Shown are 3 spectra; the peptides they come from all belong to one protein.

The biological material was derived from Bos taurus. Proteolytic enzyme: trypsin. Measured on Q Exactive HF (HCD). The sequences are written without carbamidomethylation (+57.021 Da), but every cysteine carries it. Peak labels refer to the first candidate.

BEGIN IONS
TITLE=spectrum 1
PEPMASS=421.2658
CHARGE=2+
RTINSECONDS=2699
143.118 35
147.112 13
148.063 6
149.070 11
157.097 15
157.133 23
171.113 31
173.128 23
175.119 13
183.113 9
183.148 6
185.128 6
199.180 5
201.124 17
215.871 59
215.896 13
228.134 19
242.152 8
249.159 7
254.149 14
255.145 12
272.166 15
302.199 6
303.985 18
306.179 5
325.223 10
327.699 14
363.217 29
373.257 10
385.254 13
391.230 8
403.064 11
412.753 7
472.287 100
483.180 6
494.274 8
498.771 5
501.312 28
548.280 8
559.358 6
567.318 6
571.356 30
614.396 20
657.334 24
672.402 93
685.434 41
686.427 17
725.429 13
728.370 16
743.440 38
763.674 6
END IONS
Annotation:
y1 +R 175.12
y3 +VV 373.26
y4 +Q 501.31
y5 +L 614.40
y6 +A 685.43
b2 +GV 157.10
b3 +A 228.13
parent-NH3^2 412.75
Top candidate: GVALQVVR
ID confidence: confident
Likely also present: VATVSLPR [z=2] - b2 171.11, y3 385.25, y4 472.29, y5 571.36, y6 672.40, y7 743.44

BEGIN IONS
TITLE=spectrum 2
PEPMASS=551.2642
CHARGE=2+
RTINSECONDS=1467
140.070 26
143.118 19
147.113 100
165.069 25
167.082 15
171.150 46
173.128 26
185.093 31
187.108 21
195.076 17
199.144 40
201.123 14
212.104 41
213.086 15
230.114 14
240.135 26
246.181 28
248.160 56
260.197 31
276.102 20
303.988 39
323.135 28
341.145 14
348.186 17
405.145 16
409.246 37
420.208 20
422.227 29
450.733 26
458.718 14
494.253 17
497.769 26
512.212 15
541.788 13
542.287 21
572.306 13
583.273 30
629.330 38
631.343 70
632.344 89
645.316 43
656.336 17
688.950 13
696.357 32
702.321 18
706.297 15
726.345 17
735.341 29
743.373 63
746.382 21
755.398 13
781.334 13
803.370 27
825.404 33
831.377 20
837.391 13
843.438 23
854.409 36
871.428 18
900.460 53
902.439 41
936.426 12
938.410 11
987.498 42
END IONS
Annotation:
y1 +K 147.11
y2 +V 246.18
y3 +Y 409.25
y4 +Y 572.31
y5 +G 629.33
y6 +N 743.37
y7 +Q 871.43
y6-NH3 726.35
y7-NH3 854.41
b2-H2O 213.09
b3-H2O 341.15
b5-H2O 512.21
Top candidate: ETQNGYYVK
ID confidence: confident
Likely also present: M(ox)QELYGDTK [z=2] - y2 248.16, b2 276.10, b3 405.15, y4 420.21, y5 583.27, y6 696.36, y7 825.40

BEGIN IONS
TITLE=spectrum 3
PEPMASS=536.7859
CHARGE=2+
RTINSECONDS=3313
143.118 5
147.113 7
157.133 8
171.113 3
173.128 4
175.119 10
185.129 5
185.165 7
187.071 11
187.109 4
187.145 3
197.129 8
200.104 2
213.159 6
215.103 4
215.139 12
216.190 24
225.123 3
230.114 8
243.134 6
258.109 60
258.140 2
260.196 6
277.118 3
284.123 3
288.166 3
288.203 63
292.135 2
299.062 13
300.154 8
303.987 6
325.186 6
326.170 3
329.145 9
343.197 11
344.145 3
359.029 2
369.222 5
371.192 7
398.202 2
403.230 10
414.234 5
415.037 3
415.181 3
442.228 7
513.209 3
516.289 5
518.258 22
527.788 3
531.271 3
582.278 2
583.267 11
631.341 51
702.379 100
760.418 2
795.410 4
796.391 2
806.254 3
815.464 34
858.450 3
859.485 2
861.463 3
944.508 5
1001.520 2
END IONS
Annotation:
y1 +R 175.12
y2 +I 288.20
y3 +D 403.23
y4 +D 518.26
y5 +I 631.34
y6 +A 702.38
y7 +I 815.46
y8 +E 944.51
y9 +G 1001.52
b3 +AGE 258.11
b4 +I 371.19
b5 +A 442.23
a3 230.11
a5 414.23
IA-CO internal 157.13
IA internal 185.13
GE internal 187.07
EI-H2O internal 225.12
EI internal 243.13
GEI internal 300.15
IDD internal 344.15
AIDD internal 415.18
Top candidate: AGEIAIDDIR
ID confidence: confident
Likely also present: ITQVDFPPR [z=2] - b2 215.14, b3 343.20, y3 369.22, y4 516.29, y7 858.45

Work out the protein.
Neuropilin (NRP2, E1BEL6).

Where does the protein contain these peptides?
ETQNGYYVK (351-359), GVALQVVR (727-734), AGEIAIDDIR (781-790).

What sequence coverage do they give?
3% of the protein: 27 of 931 residues.